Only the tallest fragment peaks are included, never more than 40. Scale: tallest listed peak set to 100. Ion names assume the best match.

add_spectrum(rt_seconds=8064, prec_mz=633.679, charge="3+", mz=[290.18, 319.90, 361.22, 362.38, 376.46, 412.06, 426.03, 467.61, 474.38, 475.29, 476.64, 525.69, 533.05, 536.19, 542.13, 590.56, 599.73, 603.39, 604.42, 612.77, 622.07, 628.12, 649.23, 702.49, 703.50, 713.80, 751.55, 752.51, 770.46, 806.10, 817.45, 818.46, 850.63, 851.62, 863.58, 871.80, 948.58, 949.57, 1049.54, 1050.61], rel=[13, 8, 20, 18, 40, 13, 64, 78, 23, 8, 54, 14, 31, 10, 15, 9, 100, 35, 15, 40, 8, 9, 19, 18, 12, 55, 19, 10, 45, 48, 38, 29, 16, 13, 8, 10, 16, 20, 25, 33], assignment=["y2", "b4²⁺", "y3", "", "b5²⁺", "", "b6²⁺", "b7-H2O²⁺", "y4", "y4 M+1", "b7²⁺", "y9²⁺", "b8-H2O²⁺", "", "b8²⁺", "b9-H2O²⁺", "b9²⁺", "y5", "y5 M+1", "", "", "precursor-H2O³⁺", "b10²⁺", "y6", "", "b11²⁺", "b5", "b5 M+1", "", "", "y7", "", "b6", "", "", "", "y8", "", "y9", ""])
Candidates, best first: {"(+229.16)-HTLGLVTMDVELADR": 0.99}
Chemical formula: C79[13C]4H140N21[15N]O26S | Share of listed intensity explained: 71% | Backbone bonds with an ion: 10 of 14 | Protein match: Anaphase-promoting complex subunit 2 (ANAPC2, Q9UJX6) | Location: 639-653 | Taxon: Homo sapiens | Order not shown by the fragments: H1-G4, D14-R15

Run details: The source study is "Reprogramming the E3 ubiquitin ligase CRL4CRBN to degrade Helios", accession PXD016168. Biological source: Homo sapiens. Experimental condition: run type: fraction series; strain: Jurkat; material: cells; health: T-cell acute lymphoblastic leukemia cell line; time: 4 hours; tmt channels: vehicle (DMSO) x3, ALV1 1 µM, ALV2 1 µM; fraction: 20. Digestion enzyme: trypsin. MS instrument: Orbitrap Fusion Lumos | fragmentation: CID. Fragment m/z values are accurate only to about 0.5.